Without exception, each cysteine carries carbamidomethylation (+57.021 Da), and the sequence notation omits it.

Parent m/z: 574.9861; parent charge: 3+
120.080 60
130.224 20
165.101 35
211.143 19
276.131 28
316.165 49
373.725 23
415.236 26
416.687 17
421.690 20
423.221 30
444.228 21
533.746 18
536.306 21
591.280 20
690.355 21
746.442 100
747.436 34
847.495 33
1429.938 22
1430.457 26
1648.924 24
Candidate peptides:
- FQPFAVSVTPIIFEK (prob. 0.90)
Modified residues: none
Chemical formula: C85H127N17O21
Share of listed intensity explained: 61%
Cleavages seen: 6 of 14
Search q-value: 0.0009
Protein match: Zygote defective protein 9 (zyg-9, G5EEM5)
Residues: 379-393
Protein's organism: Caenorhabditis elegans
Measured neutral mass: 1721.936 Da
Order not fixed by the main ion series: F1-Q2, P3-V6, S7-V8, P10-I11, F13-K15
What each peak is: immonium F = 120.080, int. PI = 211.143, b2 = 276.131, int. PFA = 316.165, y6(2+) = 373.725, y7-H2O(2+) = 415.236, y3 = 423.221, y4 = 536.306, b6 = 690.355, y6 = 746.442, y7 = 847.495

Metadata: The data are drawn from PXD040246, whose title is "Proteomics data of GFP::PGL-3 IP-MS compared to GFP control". This one is from Caenorhabditis elegans. Sample conditions: material: embryos; treatment: heat stress (26 °C); extract: GFP-Trap immunoprecipitation. The proteins were cleaved with trypsin. Recorded with HCD fragmentation (instrument: Orbitrap Exploris 480).